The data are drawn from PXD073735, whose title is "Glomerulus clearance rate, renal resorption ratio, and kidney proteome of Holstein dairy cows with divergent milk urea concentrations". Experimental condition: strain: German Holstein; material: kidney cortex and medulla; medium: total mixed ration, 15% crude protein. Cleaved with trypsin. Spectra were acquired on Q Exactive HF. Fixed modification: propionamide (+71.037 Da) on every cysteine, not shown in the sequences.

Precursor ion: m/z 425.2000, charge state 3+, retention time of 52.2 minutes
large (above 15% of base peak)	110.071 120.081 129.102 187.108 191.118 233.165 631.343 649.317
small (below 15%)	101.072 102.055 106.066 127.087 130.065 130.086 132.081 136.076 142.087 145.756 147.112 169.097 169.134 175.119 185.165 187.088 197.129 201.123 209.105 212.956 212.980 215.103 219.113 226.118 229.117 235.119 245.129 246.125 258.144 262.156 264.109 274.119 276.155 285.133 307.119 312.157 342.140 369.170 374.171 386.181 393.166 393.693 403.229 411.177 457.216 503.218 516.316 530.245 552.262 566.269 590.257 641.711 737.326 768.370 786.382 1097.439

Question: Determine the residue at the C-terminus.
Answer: The residue is lysine (K).

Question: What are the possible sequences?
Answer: DVSWHPFEEK, almost certain, 99%

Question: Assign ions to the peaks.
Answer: 147.11 y1, 276.16 y2, 552.26 y4, 649.32 y5, 786.38 y6, 393.69 y6++, 530.25 y8++, 215.10 b2, 129.10 y1-H2O, 130.09 y1-NH3, 258.14 y2-H2O, 768.37 y6-H2O, 187.11 a2, 235.12 internal HP, 245.13 internal PF, 246.13 internal SW-CO, 274.12 internal SW, 374.17 internal PFE, 393.17 internal SWH-H2O, 411.18 internal SWH, 102.06 immonium E, 110.07 immonium H, 120.08 immonium F

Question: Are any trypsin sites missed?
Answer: No.

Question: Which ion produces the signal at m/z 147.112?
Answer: The peak at m/z 147.112 is the ion y1, which here means the last residue (K), charge 1+.

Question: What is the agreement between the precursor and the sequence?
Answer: Computed m/z 425.1998, giving +0.5 ppm error.

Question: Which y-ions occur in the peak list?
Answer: y1, y2, y4, y5, y6 and y8.